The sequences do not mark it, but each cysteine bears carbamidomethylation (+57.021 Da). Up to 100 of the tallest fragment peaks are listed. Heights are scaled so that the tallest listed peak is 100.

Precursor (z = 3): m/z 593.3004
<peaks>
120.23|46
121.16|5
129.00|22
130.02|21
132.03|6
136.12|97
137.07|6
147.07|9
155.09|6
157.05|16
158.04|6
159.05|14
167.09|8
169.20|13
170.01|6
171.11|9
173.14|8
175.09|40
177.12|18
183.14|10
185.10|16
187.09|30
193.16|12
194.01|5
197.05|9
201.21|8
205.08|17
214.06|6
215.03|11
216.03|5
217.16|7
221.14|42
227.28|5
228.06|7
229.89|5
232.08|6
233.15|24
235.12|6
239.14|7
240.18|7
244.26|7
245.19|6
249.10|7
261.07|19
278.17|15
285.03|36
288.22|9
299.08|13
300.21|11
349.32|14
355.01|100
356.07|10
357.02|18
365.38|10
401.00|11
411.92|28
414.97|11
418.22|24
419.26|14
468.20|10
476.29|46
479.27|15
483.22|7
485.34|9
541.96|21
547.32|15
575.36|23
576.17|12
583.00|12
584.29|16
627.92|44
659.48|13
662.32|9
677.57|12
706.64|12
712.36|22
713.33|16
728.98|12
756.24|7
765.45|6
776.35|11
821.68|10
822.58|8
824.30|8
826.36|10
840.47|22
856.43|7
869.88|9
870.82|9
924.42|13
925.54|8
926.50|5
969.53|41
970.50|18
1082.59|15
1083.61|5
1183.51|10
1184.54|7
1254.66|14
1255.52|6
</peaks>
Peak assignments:
- 175.09: y1
- 476.29: y4
- 575.36: y5
- 288.22: y5++
- 712.36: y6
- 840.47: y7
- 969.53: y8
- 485.34: y8++
- 1082.59: y9
- 541.96: y9++
- 1183.51: y10
- 1254.66: y11
- 627.92: y11++
- 677.57: y12++
- 205.08: b2
- 187.09: b2-H2O
- 177.12: a2
- 120.23: F immonium
- 136.12: Y immonium
- 576.17: y5 isotope
- 970.50: y8 isotope
- 1083.61: y9 isotope
- 1184.54: y10 isotope
- 1255.52: y11 isotope
Leading candidate: FGYGVATIEQHVSVDR, probability 0.99
Molecular formula: C79H120N22O25
Monoisotopic mass: 1776.8795 Da
Backbone bonds with an ion: 11 of 15
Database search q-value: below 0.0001
Measured neutral mass: 1776.879 Da
Order not shown by the fragments: F1-G2, Y3-G4, S13-D15

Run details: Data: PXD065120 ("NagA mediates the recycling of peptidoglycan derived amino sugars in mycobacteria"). Species of origin: Mycolicibacterium smegmatis. Conditions of this sample: material: whole cells; medium: Middlebrook 7H9; time: mid-exponential phase (OD600 0.8); genotype: nagA deletion mutant. Proteolytic enzyme: trypsin. Data were collected on Orbitrap Fusion. Low-resolution MS/MS; allow 0.5 m/z on fragment masses.